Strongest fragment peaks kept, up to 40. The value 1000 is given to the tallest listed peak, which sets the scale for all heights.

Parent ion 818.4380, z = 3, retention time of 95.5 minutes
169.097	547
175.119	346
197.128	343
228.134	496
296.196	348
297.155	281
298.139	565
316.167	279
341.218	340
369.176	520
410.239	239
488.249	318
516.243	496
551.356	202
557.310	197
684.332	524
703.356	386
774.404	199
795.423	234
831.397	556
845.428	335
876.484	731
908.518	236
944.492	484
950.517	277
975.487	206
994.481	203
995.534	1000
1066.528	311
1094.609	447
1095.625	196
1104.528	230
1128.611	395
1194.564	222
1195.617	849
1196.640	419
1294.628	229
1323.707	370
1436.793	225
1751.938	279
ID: SVPAEAFPAFLQTVSLEDYLKK
Posterior probability: 0.90
Modifications: none; Chemical formula: C115H177N25O34; Mass error: +1.3 ppm; Measured neutral mass: 2452.292 Da; Order not shown by the fragments: S1-F7, P8-F10, Q12-T13, E17-D18, Y19-K22
Identified fragments: 169.10 b2-H2O; 298.14 internal PAE; 316.17 internal AFP; 369.18 internal PAEA; 516.24 internal PAEAF; 551.36 y4; 557.31 internal PAFLQ; 684.33 b7-H2O; 795.42 y6; 876.48 y15^2; 908.52 y7; 995.53 y8; 1094.61 y9; 1323.71 y11; 1436.79 y12; 1751.94 y15

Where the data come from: This one is from Mus musculus. Sample details: strain: C57BL/6; material: jejunum enterocytes. Protein digestion was performed with trypsin. The fragmentation method was HCD.